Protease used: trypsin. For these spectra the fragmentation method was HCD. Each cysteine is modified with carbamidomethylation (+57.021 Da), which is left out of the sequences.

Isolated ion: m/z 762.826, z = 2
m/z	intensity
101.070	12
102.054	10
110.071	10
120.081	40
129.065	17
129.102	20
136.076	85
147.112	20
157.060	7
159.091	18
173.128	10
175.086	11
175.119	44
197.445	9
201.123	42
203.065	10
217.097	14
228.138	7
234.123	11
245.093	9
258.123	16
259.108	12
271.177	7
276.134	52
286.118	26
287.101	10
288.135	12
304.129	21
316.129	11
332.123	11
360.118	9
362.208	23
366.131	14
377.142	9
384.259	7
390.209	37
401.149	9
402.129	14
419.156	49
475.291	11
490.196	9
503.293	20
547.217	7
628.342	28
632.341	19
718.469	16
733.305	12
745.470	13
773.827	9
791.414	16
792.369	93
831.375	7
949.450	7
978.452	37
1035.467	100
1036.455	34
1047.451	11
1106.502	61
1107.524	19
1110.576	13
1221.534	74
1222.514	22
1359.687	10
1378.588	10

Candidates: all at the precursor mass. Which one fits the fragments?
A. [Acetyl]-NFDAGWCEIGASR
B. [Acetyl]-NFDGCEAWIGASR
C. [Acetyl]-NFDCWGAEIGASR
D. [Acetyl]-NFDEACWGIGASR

Best fit: A
Matched b and y fragment ions: 15 for A, 8 for B, 9 for C and 8 for D.

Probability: 99%
Assigned peaks: [(102.054, "immonium E"), (120.081, "immonium F"), (129.065, "a1"), (157.060, "b1"), (159.091, "immonium W"), (175.119, "y1"), (276.134, "a2"), (286.118, "b2-18"), (287.101, "b2-17"), (304.129, "b2"), (390.209, "y4"), (401.149, "b3-18"), (402.129, "b3-17"), (419.156, "b3"), (490.196, "b4"), (503.293, "y5"), (547.217, "b5"), (632.341, "y6"), (733.305, "b6"), (792.369, "y7"), (978.452, "y8"), (1035.467, "y9"), (1106.502, "y10"), (1221.534, "y11")]